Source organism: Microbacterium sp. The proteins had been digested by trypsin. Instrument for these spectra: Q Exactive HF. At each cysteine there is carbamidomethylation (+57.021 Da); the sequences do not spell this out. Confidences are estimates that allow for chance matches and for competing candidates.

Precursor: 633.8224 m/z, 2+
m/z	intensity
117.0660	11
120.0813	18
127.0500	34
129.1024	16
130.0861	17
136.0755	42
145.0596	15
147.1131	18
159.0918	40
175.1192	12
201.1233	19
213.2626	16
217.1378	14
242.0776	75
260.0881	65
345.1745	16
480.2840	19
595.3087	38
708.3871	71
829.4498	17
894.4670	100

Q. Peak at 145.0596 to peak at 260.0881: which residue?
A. That is a gap of 115.0285, so it matches aspartate (D) (residue mass 115.0269).

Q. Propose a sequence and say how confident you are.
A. GSDLWLDSFVK, probability 99%

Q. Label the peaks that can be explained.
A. y1 +K at 147.11, y4 +SFV at 480.28, y5 +D at 595.31, y6 +L at 708.39, y7 +W at 894.47, b2 +GS at 145.06, b3 +D at 260.09, y1-18 at 129.10, y1-17 at 130.09, b2-18 at 127.05, b3-18 at 242.08, a2 at 117.07, imm F at 120.08, imm W at 159.09

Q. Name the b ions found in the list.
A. b2 and b3.

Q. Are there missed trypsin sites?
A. None.

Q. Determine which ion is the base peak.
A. m/z 894.4670, ion y7, the last 7 residues (WLDSFVK), charge 1+.